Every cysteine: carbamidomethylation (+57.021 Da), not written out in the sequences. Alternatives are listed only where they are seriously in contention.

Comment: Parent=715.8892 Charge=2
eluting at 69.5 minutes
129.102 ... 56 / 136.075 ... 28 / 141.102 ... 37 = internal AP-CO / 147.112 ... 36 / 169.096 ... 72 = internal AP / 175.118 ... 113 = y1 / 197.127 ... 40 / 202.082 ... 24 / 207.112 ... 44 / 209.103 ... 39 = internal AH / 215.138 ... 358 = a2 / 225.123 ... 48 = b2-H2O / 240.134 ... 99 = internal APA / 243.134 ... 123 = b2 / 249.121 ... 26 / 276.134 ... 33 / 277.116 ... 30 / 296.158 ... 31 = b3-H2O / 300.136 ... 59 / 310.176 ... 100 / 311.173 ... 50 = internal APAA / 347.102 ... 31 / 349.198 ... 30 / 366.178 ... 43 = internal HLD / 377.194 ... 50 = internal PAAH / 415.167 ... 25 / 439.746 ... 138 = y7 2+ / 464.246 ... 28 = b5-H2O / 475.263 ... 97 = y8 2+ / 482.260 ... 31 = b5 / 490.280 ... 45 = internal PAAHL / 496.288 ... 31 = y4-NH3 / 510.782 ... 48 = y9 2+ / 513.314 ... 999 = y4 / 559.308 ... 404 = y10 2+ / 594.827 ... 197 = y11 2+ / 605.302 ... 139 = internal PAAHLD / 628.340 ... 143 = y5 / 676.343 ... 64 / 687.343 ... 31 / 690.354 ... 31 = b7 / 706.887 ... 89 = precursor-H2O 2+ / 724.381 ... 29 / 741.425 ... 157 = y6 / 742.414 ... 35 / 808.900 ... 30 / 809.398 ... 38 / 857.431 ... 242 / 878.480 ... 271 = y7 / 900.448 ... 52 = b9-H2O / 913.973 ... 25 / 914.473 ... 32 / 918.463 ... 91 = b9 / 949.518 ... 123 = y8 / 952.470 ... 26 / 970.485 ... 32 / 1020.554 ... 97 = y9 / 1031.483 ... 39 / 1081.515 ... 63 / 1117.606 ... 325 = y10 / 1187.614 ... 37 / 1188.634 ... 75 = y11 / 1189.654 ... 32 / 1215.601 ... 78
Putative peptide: EIAPAAHLDPQLR - secure
Modified residues: none
Calculated monoisotopic mass: 1429.7678 Da
Bonds covered: 9 of 12
Source protein: Pyruvate carboxylase, mitochondrial (PC, P11498)
Position in protein: 276-288

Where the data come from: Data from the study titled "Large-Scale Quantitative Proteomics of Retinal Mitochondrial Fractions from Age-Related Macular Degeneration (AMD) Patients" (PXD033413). This one is from Homo sapiens. Recorded for this sample: material: retinal pigment epithelium, organelle-enriched fraction; clinical group: early AMD (Minnesota Grading System stage 2). The sample was digested using trypsin. Acquisition was done on Orbitrap Fusion Lumos.